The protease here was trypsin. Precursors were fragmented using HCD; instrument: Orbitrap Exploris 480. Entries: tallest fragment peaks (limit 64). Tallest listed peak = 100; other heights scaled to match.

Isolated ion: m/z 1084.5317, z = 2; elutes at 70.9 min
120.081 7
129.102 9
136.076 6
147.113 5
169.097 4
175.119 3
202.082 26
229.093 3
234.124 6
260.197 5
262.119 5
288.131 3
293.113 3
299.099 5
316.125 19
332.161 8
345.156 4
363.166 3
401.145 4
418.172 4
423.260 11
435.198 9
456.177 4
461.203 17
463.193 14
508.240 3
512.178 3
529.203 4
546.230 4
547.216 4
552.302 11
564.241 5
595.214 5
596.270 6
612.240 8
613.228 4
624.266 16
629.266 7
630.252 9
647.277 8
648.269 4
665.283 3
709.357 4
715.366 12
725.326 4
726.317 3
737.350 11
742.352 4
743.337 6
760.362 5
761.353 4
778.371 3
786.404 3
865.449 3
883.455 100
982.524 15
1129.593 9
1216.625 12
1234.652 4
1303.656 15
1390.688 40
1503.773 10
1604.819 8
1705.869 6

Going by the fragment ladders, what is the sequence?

The precursor m/z of 1084.5317 at charge 2+ translates to a neutral mass of 2167.049 Da.

y ladder, read from the C-terminal end, beginning with water plus a proton (19.018):
y1 147.113: +128.095 = K
y2 260.197: +113.084 = L/I
y3 423.260: +163.063 = Y
y4 552.302: +129.042 = E
y5 715.366: +163.064 = Y
y6 786.404: +71.038 = A
y7 883.455: +97.051 = P
y8 982.524: +99.069 = V
y9 1129.593: +147.069 = F
y10 1216.625: +87.032 = S
y11 1303.656: +87.031 = S
y12 1390.688: +87.032 = S
y13 1503.773: +113.085 = L/I
y14 1604.819: +101.046 = T
y15 1705.869: +101.050 = T
Between the last y ion and the whole peptide (MH+): 462.19 = a gap, not read here

The b ladder begins at 1.007 (a proton) and is read from the N-terminus:
b2 202.082: +201.075 = possibly N + S (order not shown)
b3 316.125: +114.043 = N
b4 463.193: +147.068 = F
b5 564.241: +101.048 = T
b6 665.283: +101.042 = T
b7 778.371: +113.088 = L/I

These steps get as far as [201.075]NFTTLSSSFVPAYEYLK, leaving the gaps open. L = Leu or Ile.

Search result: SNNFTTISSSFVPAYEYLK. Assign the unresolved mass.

SN weighs 201.075, for the gap of 201.075.
The peptide's calculated mass is 2167.047 Da.

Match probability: 99%
Peak identities: 120.081 (immonium F); 129.102 (y1-H2O); 136.076 (immonium Y); 147.113 (y1); 169.097 (internal PA); 202.082 (b2); 229.093 (internal NN); 234.124 (internal NF-CO); 260.197 (y2); 262.119 (internal NF); 288.131 (a3); 293.113 (internal YE); 299.099 (b3-NH3); 316.125 (b3); 332.161 (internal PAY); 345.156 (internal NFT-H2O); 363.166 (internal NFT); 423.260 (y3); 435.198 (a4); 456.177 (internal YEY); 461.203 (internal PAYE); 463.193 (b4); 546.230 (b5-H2O); 547.216 (b5-NH3); 552.302 (y4); 564.241 (b5); 624.266 (internal PAYEY); 647.277 (b6-H2O); 648.269 (b6-NH3); 665.283 (b6); 715.366 (y5); 737.350 (internal PAYEYL); 760.362 (b7-H2O); 761.353 (b7-NH3); 778.371 (b7); 786.404 (y6); 865.449 (y7-H2O); 883.455 (y7); 982.524 (y8); 1129.593 (y9); 1216.625 (y10); 1303.656 (y11); 1390.688 (y12); 1503.773 (y13); 1604.819 (y14); 1705.869 (y15)